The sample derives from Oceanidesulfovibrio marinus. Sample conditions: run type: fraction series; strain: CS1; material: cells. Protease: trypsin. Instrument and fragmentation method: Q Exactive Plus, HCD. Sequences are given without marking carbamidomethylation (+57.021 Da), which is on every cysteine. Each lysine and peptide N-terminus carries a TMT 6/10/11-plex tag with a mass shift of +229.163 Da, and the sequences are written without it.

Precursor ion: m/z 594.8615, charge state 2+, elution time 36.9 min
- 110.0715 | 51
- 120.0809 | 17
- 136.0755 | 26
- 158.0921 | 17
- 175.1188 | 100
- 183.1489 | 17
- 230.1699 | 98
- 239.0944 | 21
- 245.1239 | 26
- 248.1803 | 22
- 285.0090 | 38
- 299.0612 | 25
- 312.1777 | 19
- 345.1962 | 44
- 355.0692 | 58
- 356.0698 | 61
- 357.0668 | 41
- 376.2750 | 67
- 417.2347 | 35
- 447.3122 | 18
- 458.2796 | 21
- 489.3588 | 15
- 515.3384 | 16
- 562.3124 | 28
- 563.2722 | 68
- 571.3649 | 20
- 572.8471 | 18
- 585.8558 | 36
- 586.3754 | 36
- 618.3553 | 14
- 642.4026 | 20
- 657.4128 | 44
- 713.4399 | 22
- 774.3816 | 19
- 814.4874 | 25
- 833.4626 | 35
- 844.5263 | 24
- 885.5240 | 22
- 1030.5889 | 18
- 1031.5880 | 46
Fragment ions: y1 (175.1188) | whole tag (230.1699) | b1 (345.1962) | prec-H2O 2+ (585.8558) | y2-NH3 (245.1239) | b6 (814.4874) | y8 (844.5263) | b5 (713.4399) | b2 (458.2796) | b3 (571.3649) | b4 (642.4026) | y1-NH3 (158.0921) | y6 (618.3553)
Candidate: DLLAATISR
ID confidence: near certain, 99%
Modified residues: only the fixed ones | Molecular formula: C49[13C]4H94N13[15N]O16 | Calculated monoisotopic mass: 1187.7077 Da | Precursor error: +0.6 ppm | Matched intensity: 35% | Observed mass: 1187.708 Da